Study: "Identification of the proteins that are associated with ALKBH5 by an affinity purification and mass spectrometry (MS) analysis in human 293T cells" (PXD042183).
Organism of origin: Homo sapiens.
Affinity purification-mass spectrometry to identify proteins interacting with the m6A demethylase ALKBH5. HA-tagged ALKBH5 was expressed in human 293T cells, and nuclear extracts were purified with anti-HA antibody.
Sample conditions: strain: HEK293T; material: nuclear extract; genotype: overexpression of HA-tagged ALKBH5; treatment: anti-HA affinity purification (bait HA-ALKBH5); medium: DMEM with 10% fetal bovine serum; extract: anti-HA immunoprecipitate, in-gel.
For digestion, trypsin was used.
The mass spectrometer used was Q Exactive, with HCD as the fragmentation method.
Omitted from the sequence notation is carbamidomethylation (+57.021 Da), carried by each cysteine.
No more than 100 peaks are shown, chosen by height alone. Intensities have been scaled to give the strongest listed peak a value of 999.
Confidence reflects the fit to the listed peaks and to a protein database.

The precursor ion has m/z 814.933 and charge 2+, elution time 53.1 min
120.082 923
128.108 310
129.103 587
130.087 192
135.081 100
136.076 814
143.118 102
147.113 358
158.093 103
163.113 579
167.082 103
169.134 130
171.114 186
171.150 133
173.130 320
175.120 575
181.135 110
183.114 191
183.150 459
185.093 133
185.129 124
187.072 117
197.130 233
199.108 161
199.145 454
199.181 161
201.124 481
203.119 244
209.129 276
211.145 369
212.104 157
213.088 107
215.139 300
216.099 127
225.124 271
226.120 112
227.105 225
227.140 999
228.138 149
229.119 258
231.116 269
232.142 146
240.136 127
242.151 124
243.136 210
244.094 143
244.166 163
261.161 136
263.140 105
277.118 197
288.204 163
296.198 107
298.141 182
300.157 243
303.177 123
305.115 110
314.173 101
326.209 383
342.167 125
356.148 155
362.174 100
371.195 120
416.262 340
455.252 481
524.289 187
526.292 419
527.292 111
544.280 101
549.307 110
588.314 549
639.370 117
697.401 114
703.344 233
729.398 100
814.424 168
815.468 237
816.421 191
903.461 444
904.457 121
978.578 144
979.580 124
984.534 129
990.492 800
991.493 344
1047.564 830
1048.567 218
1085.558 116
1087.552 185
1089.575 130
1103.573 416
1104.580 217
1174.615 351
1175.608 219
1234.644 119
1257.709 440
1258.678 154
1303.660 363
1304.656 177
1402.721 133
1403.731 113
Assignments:
  128.11 a1
  158.09 y1-NH3
  175.12 y1
  199.15 a2
  209.13 b2-H2O
  227.14 b2
  232.14 y2
  242.15 internal LAG
  300.16 internal AVE
  303.18 y3
  314.17 internal EAL
  326.21 b3
  371.20 internal AVEA
  416.26 y4
  455.25 b4
  526.29 b5
  527.29 b5+i
  588.31 y6
  639.37 b6
  703.34 y7
  903.46 y9
  904.46 y9+i
  990.49 y10
  991.49 y10+i
  1085.56 y11-H2O
  1103.57 y11
  1104.58 y11+i
  1174.62 y12
  1175.61 y12+i
  1303.66 y13
  1304.66 y13+i
  1402.72 y14
  1403.73 y14+i
Putative IDs:
1. [+42.0106]-LAVEALSSLDGDLAGR (0.90)
Modified residues: acetylation on the N-terminus
Explained intensity: 40%
Backbone bonds with an ion: 12 of 15
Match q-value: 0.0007
Source protein: Creatine kinase B-type (CKB, P12277)
Residues: 157-172